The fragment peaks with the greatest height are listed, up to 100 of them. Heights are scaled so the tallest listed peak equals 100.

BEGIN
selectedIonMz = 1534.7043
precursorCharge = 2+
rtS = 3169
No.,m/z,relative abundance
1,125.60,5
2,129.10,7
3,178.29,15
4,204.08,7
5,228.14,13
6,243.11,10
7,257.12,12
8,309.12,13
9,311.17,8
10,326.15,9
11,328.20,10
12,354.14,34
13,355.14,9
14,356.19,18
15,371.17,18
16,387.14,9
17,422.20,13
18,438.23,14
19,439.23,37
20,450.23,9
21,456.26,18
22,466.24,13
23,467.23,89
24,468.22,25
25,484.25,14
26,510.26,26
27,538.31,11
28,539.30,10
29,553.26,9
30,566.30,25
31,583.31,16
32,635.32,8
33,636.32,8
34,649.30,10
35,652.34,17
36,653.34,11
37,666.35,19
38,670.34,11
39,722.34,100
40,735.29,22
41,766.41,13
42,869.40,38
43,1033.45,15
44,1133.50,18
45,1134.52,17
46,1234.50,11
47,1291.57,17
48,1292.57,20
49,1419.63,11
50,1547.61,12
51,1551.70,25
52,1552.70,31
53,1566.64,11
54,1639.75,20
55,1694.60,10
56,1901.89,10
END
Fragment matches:
| m/z | ion |
|---|---|
| 129.10 | y1-H2O |
| 257.12 | b3 |
| 354.14 | b4-NH3 |
| 356.19 | int. GANI |
| 371.17 | b4 |
| 387.14 | int. PEC(+57.02) |
| 466.24 | b5-H2O |
| 467.23 | b5-NH3 |
| 484.25 | b5 |
| 510.26 | y4 |
| 566.30 | b6-NH3 |
| 583.31 | b6 |
| 652.34 | b7-H2O |
| 653.34 | b7-NH3 |
| 670.34 | b7 |
| 722.34 | y6 |
| 766.41 | b8-NH3 |
| 869.40 | y7 |
| 1133.50 | y9 |
| 1291.57 | y11 |
| 1292.57 | y11 M+1 |
| 1551.70 | y13 |
| 1552.70 | y13 M+1 |
Best candidate: QGANIVSLPEC(+57.02)FNSPYGTTYFPDYAEK, probability 0.90
Modified residues: carbamidomethylation on C11 | Formula: C139H198N32O45S | Theoretical neutral mass: 3067.3910 Da | Explained intensity: 58% | Bond coverage: 11 of 26 | Order taken from the database: Q1-A3, L8-S14, P15-Y16, G17-T18, T19-Y20, P22-D23, Y24-K27

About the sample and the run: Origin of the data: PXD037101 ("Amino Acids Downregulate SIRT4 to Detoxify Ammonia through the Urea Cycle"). Biological source: Mus musculus. Conditions of this sample: material: liver; extract: carbamyl-lysine peptide immunoenrichment. Digested with trypsin. Instrument: Orbitrap Fusion Lumos, HCD.